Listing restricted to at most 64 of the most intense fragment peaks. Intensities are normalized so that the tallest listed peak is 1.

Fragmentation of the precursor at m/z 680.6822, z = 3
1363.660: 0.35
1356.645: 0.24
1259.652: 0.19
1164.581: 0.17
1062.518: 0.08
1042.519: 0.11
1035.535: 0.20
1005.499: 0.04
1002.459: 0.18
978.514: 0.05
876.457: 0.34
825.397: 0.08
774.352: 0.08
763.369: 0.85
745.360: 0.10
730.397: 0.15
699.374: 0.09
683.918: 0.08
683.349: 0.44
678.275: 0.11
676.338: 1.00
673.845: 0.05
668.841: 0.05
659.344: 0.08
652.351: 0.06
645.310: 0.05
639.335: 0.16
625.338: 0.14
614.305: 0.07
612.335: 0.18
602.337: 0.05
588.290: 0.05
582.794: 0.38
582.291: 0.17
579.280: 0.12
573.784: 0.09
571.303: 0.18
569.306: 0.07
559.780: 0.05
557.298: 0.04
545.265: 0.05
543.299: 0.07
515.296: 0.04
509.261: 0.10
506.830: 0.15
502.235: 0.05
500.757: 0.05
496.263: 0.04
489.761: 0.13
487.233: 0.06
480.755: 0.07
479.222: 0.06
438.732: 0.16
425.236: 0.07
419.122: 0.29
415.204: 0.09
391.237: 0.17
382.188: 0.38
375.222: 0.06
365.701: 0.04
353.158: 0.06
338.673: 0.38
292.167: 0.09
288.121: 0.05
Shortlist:
  YKVPNGAFTGEISPGM(+15.99)IKD, 99%
Molecular formula: C91H142N22O29S; Share of listed intensity explained: 71%; Cleavages seen: 13 of 18; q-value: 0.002; Source protein: Triosephosphate isomerase (Cadr_000029358, A0A5N4C6L9); Taxon: Camelus dromedarius; Measured neutral mass: 2039.025 Da; Stretches of unproven order: Y1-K2, P4-N5, G15-M16, I17-D19
Peak assignments: y3 at 375.222, y5 at 579.280, y6 at 676.338, y6++ at 338.673, y7 at 763.369, y7++ at 382.188, y8 at 876.457, y8++ at 438.732, y9 at 1005.499, y10 at 1062.518, y11++ at 582.291, y16++ at 825.397, b2 at 292.167, b3 at 391.237, b5 at 602.337, b6 at 659.344, b7 at 730.397, b7++ at 365.701, b9 at 978.514, b9++ at 489.761, b10 at 1035.535, b11 at 1164.581, b11++ at 582.794, b12++ at 639.335, y6-CH4SO at 612.335, y7-CH4SO at 699.374, y7-H2O at 745.360, y13-H2O at 1363.660, b9-H2O++ at 480.755, b10-H2O++ at 509.261, b11-H2O++ at 573.784, b12-H2O at 1259.652, b13-H2O++ at 673.845, internal TGE at 288.121, internal PGM(+15.99)I at 415.204, internal PNGAF at 487.233, internal PGM(+15.99)IK at 543.299, internal PNGAFT at 588.290

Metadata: The biological source of the sample is Camelus dromedarius. Seasonal peptidomics of the dromedary camel supraoptic nucleus, part of a study linking hypothalamo-neurohypophyseal system adaptation to summer dehydration. Tissue extracts from summer (n=3) and winter (n=4) animals were pooled by season, fractionated by HPLC, and peptide-containing fractions were characterized by LC-MS/MS for qualitative comparison. Conditions of this sample: run type: fraction series; material: supraoptic nucleus; setting: summer; extract: aqueous 2,5-dihydroxybenzoic acid extract, C18 HPLC fraction. Keep in mind that nobody digested this sample with a protease before measuring it. Spectrometer: impact HD.